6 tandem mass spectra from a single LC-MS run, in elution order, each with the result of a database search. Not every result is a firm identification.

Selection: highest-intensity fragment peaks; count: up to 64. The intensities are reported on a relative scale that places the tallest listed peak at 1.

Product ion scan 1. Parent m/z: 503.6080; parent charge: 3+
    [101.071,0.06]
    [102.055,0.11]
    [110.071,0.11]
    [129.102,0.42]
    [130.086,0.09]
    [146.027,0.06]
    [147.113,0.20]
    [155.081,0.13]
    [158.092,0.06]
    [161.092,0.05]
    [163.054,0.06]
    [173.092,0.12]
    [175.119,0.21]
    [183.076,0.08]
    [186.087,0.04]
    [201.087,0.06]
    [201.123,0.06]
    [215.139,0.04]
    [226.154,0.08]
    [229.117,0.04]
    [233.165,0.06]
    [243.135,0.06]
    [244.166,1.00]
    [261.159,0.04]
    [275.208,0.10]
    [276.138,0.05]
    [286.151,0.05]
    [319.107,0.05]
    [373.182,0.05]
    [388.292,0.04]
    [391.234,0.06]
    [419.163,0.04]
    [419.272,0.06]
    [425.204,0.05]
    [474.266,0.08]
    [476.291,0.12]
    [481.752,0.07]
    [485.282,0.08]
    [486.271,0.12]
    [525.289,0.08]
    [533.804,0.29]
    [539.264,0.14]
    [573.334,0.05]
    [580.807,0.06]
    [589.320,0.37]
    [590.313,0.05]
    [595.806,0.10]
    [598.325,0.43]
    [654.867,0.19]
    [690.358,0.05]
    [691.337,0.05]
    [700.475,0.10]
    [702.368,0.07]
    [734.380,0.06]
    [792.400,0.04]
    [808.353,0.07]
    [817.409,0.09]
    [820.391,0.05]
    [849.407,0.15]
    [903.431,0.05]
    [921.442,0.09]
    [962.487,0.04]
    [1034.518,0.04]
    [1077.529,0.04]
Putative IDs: {"EALEDNHAQLLKK": 0.99}
Source protein: Uncharacterized protein (Amuc_1485, B2UL34)
Matched peaks: {"147.113": "y1 +K", "275.208": "y2 +K", "388.292": "y3 +L", "700.475": "y6 +AQL", "419.272": "y7²⁺ +H", "476.291": "y8²⁺ +N", "533.804": "y9²⁺ +D", "598.325": "y10²⁺ +E", "654.867": "y11²⁺ +L", "201.087": "b2 +EA", "129.102": "y1-H2O", "130.086": "y1-NH3", "525.289": "y9-NH3²⁺", "589.320": "y10-H2O²⁺", "183.076": "b2-H2O", "425.204": "b4-H2O", "102.055": "a1", "173.092": "a2", "101.071": "Q immonium", "110.071": "H immonium"}

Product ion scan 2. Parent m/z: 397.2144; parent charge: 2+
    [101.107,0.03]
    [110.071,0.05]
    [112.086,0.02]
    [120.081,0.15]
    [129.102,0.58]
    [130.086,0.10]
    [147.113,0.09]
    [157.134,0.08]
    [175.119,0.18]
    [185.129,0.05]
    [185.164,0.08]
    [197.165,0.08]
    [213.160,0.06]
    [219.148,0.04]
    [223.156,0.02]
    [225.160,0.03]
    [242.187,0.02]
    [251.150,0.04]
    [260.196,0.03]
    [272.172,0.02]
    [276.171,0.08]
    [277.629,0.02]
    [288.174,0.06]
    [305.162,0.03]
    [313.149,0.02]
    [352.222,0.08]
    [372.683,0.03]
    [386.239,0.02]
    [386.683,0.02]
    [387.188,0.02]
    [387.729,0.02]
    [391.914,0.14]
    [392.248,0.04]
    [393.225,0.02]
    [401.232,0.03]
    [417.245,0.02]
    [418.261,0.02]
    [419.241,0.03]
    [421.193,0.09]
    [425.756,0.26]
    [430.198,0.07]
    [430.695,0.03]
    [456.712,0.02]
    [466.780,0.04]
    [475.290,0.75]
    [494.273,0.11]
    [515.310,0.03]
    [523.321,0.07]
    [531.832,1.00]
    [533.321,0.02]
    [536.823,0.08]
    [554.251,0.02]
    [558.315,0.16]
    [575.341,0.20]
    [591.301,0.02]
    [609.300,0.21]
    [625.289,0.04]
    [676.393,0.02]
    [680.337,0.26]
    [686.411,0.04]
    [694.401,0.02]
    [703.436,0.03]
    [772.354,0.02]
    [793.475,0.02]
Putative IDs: {"IADTAFR": 0.99}
Source protein: Translation initiation factor IF-1 (Amuc_1324, B2UKM5)
Matched peaks: {"175.119": "y1 +R", "393.225": "y3 +AF", "494.273": "y4 +T", "609.300": "y5 +D", "680.337": "y6 +A", "185.129": "b2 +IA", "305.162": "y2-NH3", "157.134": "a2", "112.086": "R-NH3 immonium", "120.081": "F immonium"}

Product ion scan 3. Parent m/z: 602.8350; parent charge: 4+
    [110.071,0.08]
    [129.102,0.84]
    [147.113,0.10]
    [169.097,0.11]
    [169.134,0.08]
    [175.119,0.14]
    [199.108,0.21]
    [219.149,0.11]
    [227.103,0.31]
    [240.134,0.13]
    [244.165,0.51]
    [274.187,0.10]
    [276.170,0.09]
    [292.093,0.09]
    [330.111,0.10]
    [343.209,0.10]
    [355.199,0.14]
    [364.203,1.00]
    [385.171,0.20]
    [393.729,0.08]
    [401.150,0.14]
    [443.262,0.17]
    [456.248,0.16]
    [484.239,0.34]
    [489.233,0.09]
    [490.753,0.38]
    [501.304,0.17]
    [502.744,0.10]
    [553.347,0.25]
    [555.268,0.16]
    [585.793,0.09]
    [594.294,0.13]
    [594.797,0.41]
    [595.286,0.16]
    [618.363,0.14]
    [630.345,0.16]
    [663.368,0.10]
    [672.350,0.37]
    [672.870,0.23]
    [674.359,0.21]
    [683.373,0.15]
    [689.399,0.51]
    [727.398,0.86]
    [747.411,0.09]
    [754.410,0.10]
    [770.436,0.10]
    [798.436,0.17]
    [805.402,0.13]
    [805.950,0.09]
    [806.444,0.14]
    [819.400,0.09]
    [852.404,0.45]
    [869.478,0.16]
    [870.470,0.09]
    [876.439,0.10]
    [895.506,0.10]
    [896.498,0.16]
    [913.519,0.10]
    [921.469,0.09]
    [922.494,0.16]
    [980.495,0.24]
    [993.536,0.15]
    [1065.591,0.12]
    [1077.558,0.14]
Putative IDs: {"VFKTAAAPAAAEKSPVAAPESAVPK": 0.90}
Source protein: Uncharacterized protein (Amuc_0126, B2ULS6)
Matched peaks: {"147.113": "y1 +K", "244.165": "y2 +P", "501.304": "y5 +SAV", "630.345": "y6 +E", "727.398": "y7 +P", "364.203": "y7²⁺", "798.436": "y8 +A", "869.478": "y9 +A", "1065.591": "y11 +PV", "618.363": "b6", "689.399": "b7 +A", "393.729": "b8²⁺ +P", "770.436": "b16²⁺", "805.950": "b17²⁺ +A", "129.102": "y1-H2O", "355.199": "y7-H2O²⁺", "922.494": "y20-H2O²⁺", "456.248": "b10-NH3²⁺", "663.368": "b14-H2O²⁺", "219.149": "a2", "240.134": "internal AAP", "385.171": "internal APES", "484.239": "internal PESAV"}

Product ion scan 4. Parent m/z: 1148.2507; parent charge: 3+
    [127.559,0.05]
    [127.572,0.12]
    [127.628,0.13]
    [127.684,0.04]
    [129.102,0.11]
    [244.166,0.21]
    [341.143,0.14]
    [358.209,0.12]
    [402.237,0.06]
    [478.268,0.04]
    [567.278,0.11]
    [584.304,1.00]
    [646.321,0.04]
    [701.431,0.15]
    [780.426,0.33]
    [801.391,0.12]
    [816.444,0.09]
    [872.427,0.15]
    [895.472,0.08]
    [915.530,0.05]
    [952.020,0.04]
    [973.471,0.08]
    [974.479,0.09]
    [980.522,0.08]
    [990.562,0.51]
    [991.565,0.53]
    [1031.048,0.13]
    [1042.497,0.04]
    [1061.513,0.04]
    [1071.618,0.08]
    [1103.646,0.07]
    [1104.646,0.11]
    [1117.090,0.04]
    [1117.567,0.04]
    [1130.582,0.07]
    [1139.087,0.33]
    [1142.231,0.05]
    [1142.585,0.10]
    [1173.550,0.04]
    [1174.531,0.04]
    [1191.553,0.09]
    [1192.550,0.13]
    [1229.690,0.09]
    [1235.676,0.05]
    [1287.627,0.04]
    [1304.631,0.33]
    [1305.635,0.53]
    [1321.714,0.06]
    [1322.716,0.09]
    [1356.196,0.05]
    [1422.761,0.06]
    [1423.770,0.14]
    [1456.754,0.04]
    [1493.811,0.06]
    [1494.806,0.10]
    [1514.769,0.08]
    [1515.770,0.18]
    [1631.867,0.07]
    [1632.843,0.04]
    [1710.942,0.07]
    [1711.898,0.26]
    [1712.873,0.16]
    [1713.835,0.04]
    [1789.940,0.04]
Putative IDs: {"GMKNTAEGYNVATDKYEDLLSAGVVDPTKVTR": 0.60}
Matched peaks: {"701.431": "y6", "915.530": "y8 +VD", "1071.618": "y10 +GV", "1229.690": "y12 +SA", "1356.196": "y25²⁺", "358.209": "y3-NH3", "1130.582": "y21-H2O²⁺", "1305.635": "b25-NH3²⁺", "1142.231": "precursor-H2O³⁺", "1142.585": "precursor-NH3³⁺"}
Probably co-isolated: YATGIGTHATSMIPLPVPENPK, 2+, precursor 1147.60. Ions: y2 244.166, y5 584.304, y7 780.426, b8 801.391, b9 872.427, b10 973.471, y9 990.562, y10 1103.646, b12 1191.553, b13 1304.631, y12 1321.714, y13 1422.761, y14 1493.811, b15 1514.769

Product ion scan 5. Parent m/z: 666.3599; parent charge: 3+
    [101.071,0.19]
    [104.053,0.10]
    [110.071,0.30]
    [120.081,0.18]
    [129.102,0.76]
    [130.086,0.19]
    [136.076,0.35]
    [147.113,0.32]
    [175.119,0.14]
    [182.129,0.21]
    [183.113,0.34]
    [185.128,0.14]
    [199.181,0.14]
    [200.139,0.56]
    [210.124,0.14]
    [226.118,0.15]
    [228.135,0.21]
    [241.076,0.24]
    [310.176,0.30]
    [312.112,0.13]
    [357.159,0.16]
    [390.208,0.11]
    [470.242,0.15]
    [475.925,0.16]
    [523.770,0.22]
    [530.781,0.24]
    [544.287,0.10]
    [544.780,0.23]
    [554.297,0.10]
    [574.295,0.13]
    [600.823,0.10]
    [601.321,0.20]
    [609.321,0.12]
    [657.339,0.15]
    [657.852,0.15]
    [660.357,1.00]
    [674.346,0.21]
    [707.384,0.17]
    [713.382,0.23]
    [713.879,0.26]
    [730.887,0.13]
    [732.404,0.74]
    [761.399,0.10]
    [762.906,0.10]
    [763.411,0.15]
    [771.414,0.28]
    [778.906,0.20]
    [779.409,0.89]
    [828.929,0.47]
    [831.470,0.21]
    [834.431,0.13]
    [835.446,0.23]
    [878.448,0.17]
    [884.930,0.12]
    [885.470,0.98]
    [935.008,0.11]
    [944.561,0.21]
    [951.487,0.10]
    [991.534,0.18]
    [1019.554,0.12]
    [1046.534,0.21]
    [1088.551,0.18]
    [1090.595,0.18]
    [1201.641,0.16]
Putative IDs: {"QVIDQVERHLPQMLYK": 0.99}
Source protein: Cobyrinic acid ac-diamide synthase (Amuc_0079, B2ULD5)
Matched peaks: {"147.113": "y1 +K", "310.176": "y2 +Y", "554.297": "y4 +ML", "779.409": "y6 +PQ", "390.208": "y6²⁺", "657.852": "y10²⁺", "707.384": "y11²⁺ +V", "771.414": "y12²⁺ +Q", "828.929": "y13²⁺ +D", "885.470": "y14²⁺ +I", "935.008": "y15²⁺ +V", "228.135": "b2 +QV", "129.102": "y1-H2O", "130.086": "y1-NH3", "762.906": "y12-NH3²⁺", "210.124": "b2-H2O", "951.487": "b8-NH3", "1088.551": "b9-NH3", "544.287": "b9-H2O²⁺", "544.780": "b9-NH3²⁺", "1201.641": "b10-NH3", "600.823": "b10-H2O²⁺", "601.321": "b10-NH3²⁺", "713.382": "b12-H2O²⁺", "713.879": "b12-NH3²⁺", "778.906": "b13-H2O²⁺", "835.446": "b14-H2O²⁺", "101.071": "a1", "200.139": "a2", "660.357": "precursor-H2O³⁺", "226.118": "internal PQ", "357.159": "internal PQM", "470.242": "internal LPQM", "104.053": "M immonium", "110.071": "H immonium", "136.076": "Y immonium", "763.411": "y12-NH3²⁺+i"}

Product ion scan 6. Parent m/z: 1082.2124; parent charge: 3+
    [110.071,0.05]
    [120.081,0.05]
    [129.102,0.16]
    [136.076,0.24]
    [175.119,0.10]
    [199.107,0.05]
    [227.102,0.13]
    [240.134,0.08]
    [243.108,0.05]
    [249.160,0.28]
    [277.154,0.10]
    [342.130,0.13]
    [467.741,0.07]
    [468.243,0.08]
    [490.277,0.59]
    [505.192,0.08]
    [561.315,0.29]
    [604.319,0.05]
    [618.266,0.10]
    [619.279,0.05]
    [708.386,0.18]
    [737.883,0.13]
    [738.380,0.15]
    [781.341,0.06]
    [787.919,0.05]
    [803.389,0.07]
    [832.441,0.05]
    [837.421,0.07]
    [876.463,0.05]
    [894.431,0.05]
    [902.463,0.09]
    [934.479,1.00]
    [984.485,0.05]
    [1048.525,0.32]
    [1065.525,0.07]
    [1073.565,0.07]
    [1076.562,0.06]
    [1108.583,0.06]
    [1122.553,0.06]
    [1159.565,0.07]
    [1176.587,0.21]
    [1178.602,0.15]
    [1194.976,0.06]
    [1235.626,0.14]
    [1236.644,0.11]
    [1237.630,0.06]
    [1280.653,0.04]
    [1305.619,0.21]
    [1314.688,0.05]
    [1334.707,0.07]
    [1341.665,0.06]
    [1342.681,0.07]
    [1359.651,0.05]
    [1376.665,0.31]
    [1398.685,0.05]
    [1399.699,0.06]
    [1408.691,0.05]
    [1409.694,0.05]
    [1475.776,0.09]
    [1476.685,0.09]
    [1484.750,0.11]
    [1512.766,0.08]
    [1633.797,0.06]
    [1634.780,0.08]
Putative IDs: {"YLPEDYLGKVYGIVGTVAEQNPEFAPFAR selected as M+1": 0.90}
Matched peaks: {"175.119": "y1 +R", "490.277": "y4 +PFA", "561.315": "y5 +A", "708.386": "y6 +F", "837.421": "y7 +E", "934.479": "y8 +P", "467.741": "y8²⁺", "1048.525": "y9 +N", "1176.587": "y10 +Q", "1305.619": "y11 +E", "1376.665": "y12 +A", "738.380": "y13²⁺ +V", "1633.797": "y15 +GT", "277.154": "b2 +YL", "618.266": "b5 +PED", "781.341": "b6 +Y", "894.431": "b7 +L", "1178.602": "b10 +GKV", "1341.665": "b11 +Y", "1398.685": "b12 +G", "1159.565": "y10-NH3", "1359.651": "y12-NH3", "876.463": "b16-NH3²⁺", "249.160": "a2", "199.107": "internal PE-CO", "227.102": "internal PE", "243.108": "internal QN", "342.130": "internal PED", "505.192": "internal PEDY", "120.081": "F immonium", "136.076": "Y immonium", "468.243": "y8²⁺+i", "1399.699": "b12+i"}

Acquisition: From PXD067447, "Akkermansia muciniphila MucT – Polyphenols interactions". The sample under study is from Akkermansia muciniphila ATCC BAA-835. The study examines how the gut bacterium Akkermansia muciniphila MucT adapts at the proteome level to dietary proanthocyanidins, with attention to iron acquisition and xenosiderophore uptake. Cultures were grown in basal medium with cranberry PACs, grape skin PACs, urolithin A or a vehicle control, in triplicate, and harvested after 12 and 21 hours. Sample conditions: strain: MucT (ATCC BAA-835); material: cells; medium: basal medium; treatment: vehicle control; time: 12 h. Digest: trypsin. The instrument was Orbitrap Exploris 480, and the fragmentation method was HCD.